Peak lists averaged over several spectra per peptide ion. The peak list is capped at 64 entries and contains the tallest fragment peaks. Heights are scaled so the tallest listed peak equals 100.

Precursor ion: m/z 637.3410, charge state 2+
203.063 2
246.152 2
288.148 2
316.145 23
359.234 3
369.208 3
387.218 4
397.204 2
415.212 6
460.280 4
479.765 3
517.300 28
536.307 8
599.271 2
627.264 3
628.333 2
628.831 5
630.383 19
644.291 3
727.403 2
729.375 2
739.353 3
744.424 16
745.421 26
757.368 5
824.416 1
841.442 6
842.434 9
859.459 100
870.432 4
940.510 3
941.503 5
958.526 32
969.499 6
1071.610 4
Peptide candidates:
1. SDLVN[Deamidated]NLGTIAR (confidence 60%)
2. SDLVNN[Deamidated]LGTIAR (confidence 35%)
The site of the modification is ambiguous.
Species: Zea mays
Assignments for the first candidate: 246.152 is y2, 359.234 is y3, 460.280 is y4, 517.300 is y5, 630.383 is y6, 744.424 is y7, 859.459 is y8, 958.526 is y9, 479.765 is y9 2+, 1071.610 is y10, 536.307 is y10 2+, 203.063 is b2, 316.145 is b3, 415.212 is b4, 644.291 is b6, 757.368 is b7, 727.403 is y7-NH3, 841.442 is y8-H2O, 842.434 is y8-NH3, 940.510 is y9-H2O, 941.503 is y9-NH3, 397.204 is b4-H2O, 627.264 is b6-NH3, 739.353 is b7-H2O, 288.148 is a3, 387.218 is a4, 729.375 is a7, 628.333 is p-H2O 2+, 628.831 is p-NH3 2+

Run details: Sample: Zea mays. Spectra were acquired by CID fragmentation.